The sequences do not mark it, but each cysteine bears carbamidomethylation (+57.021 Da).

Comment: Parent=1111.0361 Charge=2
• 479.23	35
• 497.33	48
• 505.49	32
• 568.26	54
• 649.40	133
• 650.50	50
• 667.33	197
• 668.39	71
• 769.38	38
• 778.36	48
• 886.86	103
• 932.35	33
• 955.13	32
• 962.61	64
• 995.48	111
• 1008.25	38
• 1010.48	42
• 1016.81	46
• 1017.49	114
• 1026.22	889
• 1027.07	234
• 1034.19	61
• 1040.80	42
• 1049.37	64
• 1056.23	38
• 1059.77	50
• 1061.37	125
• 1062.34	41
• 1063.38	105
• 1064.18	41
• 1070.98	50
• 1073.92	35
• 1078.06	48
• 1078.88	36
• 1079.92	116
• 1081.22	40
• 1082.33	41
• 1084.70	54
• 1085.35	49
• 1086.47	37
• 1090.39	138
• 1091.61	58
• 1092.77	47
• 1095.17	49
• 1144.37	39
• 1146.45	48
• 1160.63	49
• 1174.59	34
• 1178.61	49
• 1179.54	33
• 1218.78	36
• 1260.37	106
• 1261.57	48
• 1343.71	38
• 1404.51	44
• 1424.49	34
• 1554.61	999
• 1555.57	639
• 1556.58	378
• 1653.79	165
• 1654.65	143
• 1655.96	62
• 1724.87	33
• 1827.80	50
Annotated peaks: 479.23 b5-18, 497.33 b5, 568.26 b6, 649.40 b7-18, 650.50 b7-18 13C, 667.33 b7, 668.39 b7 13C, 962.61 b10, 1026.22 y19^2, 1061.37 y20^2, 1091.61 b11, 1092.77 b11 13C, 1554.61 y14, 1555.57 y14 13C, 1653.79 y15, 1654.65 y15 13C, 1724.87 y16
Best match: VAPQTAVPVVENCGTGMDTFK
Estimated probability: 0.90
Alternatives: -
Mods: only the fixed ones
Molecular formula: C95H153N25O32S2
Calculated mass: 2220.0555 Da
Mass error: +1.0 ppm
Matched intensity: 55%
Bond coverage: 7 of 20
Protein: Anthranilate phosphoribosyltransferase (trpD, A0AAC9W475)
Protein positions: 76-96
Species: Eubacterium limosum

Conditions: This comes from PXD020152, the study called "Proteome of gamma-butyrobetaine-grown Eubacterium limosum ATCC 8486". This sample is of Eubacterium limosum origin. Experimental condition: strain: ATCC 8486; genome: CP019962.1; material: cells; treatment: gamma-butyrobetaine as growth substrate; dose: 50 mM; medium: defined anaerobic low salt medium. Protein cleavage by trypsin. What were the spectra measured on? Orbitrap Fusion. The fragment scans are low resolution (about ±0.5 m/z).